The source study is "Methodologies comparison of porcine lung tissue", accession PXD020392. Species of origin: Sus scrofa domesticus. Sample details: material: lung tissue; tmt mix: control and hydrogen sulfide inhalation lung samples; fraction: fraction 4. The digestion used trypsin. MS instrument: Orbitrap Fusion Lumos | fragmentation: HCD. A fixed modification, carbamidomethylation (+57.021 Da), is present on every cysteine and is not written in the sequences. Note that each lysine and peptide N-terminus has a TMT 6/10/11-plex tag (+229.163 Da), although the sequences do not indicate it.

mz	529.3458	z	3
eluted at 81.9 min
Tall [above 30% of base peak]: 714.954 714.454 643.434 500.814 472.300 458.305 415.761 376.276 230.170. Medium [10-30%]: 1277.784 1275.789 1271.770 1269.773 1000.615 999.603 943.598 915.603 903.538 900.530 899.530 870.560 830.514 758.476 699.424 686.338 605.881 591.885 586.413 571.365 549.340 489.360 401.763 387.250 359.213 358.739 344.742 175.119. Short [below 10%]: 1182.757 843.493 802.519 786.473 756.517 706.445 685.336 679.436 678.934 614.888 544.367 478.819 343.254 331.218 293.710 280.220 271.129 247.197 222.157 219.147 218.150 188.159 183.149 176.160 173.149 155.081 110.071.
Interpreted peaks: tag ion = 230.17 | y3++ = 293.71 | b2++ = 358.74 | y1 = 376.28 | b3++ = 387.25 | b4++ = 415.76 | b5++ = 472.30 | y2 = 489.36 | b6++ = 500.81 | b7++ = 549.34 | y3 = 586.41 | b8++ = 605.88 | y4 = 643.43 | y5 = 756.52 | a4 = 802.52 | b4 = 830.51 | y7 = 870.56 | a5 = 915.60 | b5 = 943.60 | y8 = 999.60 | b6 = 1000.62
Peptide: KEGGLGPLK
How sure: 0.99
Modifications: only the fixed ones | Calculated mass: 1585.0172 Da | Precursor mass error: -1.0 ppm | Share of listed intensity explained: 48% | Backbone bonds with an ion: 8 of 8 | Neutral mass: 1585.016 Da | Residues the ladder does not order: none